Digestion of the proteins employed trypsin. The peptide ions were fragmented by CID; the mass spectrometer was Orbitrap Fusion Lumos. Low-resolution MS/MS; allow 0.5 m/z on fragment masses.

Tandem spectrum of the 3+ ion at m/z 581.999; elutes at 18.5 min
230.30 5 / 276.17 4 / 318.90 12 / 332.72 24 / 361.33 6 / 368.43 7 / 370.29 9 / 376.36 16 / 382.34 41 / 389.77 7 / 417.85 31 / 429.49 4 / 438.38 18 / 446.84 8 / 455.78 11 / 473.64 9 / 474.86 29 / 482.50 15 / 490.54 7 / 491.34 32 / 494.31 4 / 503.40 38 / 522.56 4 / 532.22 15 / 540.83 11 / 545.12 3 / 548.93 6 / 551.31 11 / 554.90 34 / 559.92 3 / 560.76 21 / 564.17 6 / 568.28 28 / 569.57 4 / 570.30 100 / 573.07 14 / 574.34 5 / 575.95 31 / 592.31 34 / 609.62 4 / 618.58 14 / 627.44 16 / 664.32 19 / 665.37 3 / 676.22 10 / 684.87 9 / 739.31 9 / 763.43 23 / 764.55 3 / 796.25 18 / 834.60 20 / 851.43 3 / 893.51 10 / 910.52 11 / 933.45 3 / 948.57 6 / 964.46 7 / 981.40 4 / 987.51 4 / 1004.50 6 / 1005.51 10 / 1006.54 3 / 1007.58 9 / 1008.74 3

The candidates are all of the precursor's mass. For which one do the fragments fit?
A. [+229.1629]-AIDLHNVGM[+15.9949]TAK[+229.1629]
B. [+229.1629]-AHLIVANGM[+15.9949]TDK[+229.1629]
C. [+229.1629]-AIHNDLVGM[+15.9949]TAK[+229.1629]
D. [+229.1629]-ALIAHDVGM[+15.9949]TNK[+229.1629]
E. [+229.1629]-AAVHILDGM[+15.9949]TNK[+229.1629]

Candidate B. Matched b and y ion counts: 8 for A, 25 for B, 11 for C, 10 for D and 12 for E.

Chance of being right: 99%
Fragment annotation: y1 at 376.36; y3 at 592.31; y4 at 739.31; y4++ at 370.29; y5 at 796.25; y6 at 910.52; y6++ at 455.78; y7 at 981.40; y8++ at 540.83; b2 at 438.38; b3 at 551.31; b3++ at 276.17; b4 at 664.32; b4++ at 332.72; b5 at 763.43; b5++ at 382.34; b6 at 834.60; b6++ at 417.85; b7 at 948.57; b7++ at 474.86; b8 at 1005.51; b8++ at 503.40; b10++ at 627.44; b11++ at 684.87; y3-H2O at 574.34; y7-NH3 at 964.46; b8-H2O at 987.51; b10-H2O++ at 618.58; y2 or y7++ at 491.34; precursor-H2O+++ at 575.95; b4 M+1 at 665.37; b5 M+1 at 764.55; b8 M+1 at 1006.54